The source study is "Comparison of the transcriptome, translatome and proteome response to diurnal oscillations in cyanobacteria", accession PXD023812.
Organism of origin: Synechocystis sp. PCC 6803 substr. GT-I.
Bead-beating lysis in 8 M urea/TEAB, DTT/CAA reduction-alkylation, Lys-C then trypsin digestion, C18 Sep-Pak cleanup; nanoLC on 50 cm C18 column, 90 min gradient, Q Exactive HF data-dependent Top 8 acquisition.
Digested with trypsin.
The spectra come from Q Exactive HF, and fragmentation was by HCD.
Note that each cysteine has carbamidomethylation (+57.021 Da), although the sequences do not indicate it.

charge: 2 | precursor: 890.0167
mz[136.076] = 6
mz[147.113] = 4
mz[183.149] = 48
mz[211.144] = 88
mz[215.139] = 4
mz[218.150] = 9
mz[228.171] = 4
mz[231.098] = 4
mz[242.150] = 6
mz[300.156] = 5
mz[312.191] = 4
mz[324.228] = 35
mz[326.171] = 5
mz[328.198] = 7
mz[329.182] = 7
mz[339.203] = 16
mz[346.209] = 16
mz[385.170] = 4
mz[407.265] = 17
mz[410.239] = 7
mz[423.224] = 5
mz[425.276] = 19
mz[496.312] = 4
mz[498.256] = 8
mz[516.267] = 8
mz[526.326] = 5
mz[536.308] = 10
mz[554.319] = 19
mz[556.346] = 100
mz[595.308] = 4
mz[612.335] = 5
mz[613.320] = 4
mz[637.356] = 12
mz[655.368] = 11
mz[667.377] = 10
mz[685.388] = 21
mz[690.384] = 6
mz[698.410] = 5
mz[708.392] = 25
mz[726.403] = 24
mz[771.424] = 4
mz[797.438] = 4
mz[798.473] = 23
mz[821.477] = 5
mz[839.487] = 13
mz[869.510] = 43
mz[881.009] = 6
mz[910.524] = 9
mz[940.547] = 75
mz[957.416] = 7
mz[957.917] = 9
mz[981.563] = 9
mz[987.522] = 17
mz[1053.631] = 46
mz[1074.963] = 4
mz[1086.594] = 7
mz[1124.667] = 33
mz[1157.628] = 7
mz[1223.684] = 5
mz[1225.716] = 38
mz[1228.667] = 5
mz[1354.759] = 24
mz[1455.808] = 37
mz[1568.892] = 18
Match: PLLTETAIAALEPIQAK [confident, 99%]
Precursor error: -0.1 ppm
Explained intensity: 87%
Bonds covered: 14 of 16
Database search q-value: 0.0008
Protein: Tryptophan--tRNA ligase (trpS, P73655)
Protein positions: 277-293
Protein's organism: Synechocystis sp.
Observed mass: 1778.019 Da
Identified fragments: 147.113 = y1, 183.149 = a2, 211.144 = b2, 215.139 = internal LT, 218.150 = y2, 231.098 = internal TE, 242.150 = internal IQ, 324.228 = b3, 328.198 = y3-H2O, 329.182 = y3-NH3, 339.203 = internal PIQ, 346.209 = y3, 407.265 = b4-H2O, 410.239 = internal PIQA, 425.276 = b4, 526.326 = a5, 536.308 = b5-H2O, 554.319 = b5, 556.346 = y5, 637.356 = b6-H2O, 655.368 = b6, 667.377 = y6-H2O, 685.388 = y6, 698.410 = a7, 708.392 = b7-H2O, 726.403 = b7, 798.473 = y7, 821.477 = b8-H2O, 839.487 = b8, 869.510 = y8, 881.009 = parent-H2O^2+, 910.524 = b9, 940.547 = y9, 981.563 = b10, 1053.631 = y10, 1124.667 = y11, 1223.684 = b12, 1225.716 = y12, 1354.759 = y13, 1455.808 = y14, 1568.892 = y15